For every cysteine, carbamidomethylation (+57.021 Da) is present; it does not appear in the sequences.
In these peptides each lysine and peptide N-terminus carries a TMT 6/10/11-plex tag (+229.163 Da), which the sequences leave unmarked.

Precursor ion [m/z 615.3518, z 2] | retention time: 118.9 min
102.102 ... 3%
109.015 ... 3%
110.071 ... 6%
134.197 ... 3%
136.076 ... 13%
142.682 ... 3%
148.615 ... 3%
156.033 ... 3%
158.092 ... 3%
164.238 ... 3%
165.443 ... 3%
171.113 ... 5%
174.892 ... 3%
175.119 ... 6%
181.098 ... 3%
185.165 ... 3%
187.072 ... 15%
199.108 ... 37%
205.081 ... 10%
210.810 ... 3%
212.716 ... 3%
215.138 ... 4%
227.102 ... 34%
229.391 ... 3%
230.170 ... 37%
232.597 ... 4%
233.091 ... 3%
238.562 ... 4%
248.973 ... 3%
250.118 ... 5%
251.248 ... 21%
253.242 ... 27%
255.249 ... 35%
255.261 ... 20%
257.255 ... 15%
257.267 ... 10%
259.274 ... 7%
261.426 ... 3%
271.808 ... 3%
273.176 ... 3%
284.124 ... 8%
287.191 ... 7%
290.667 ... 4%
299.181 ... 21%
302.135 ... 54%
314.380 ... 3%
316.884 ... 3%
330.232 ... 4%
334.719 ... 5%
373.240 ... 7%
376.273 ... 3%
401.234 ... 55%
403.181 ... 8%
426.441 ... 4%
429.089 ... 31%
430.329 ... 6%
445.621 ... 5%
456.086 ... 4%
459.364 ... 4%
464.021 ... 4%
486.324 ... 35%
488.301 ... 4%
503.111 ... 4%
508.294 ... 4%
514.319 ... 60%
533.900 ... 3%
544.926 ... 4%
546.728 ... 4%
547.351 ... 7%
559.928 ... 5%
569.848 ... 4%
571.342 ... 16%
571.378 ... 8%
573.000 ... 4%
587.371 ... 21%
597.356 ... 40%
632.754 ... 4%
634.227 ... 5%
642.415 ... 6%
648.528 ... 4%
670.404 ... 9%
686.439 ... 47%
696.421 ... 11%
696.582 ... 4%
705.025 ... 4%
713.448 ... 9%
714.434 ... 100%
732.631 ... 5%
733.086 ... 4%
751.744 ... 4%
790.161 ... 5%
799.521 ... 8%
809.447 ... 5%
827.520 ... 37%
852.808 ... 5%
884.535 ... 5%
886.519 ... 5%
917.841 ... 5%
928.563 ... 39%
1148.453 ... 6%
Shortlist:
#1 GNLTVITPEG, 0.99
Formula: C51[13C]4H93N12[15N]O18 | Precursor error: +2.0 ppm | Bond coverage: 7 of 9 | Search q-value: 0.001 | Measured neutral mass: 1228.689 Da | Termini: one end was not made by the enzyme
Explained peaks:
internal-TP-28: 171.113
internal-TP-18: 181.098
y2-18: 187.072
internal-TP: 199.108
y2: 205.081
internal-LT: 215.138
internal-PE: 227.102
intact tag: 230.170
y3-18: 284.124
b1: 287.191
y3: 302.135
a2: 373.240
b2: 401.234
y4: 403.181
a3: 486.324
b3: 514.319
b4-18: 597.356
a5: 686.439
b5-18: 696.421
b5: 714.434
a6: 799.521
b6: 827.520
b7: 928.563

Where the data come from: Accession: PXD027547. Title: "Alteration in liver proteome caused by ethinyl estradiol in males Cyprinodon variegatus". Origin (species): Cyprinodon variegatus. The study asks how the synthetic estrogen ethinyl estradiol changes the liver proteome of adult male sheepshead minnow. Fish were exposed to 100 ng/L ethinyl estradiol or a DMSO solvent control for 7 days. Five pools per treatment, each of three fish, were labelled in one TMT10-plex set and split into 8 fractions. Conditions of this sample: run type: fraction series; material: liver; sex: male; TMT mix: 5 ethinyl estradiol 100 ng/L pools and 5 solvent control (DMSO) pools; time: 7 days exposure. The proteins were cleaved with trypsin. Spectra were acquired on LTQ Orbitrap Elite.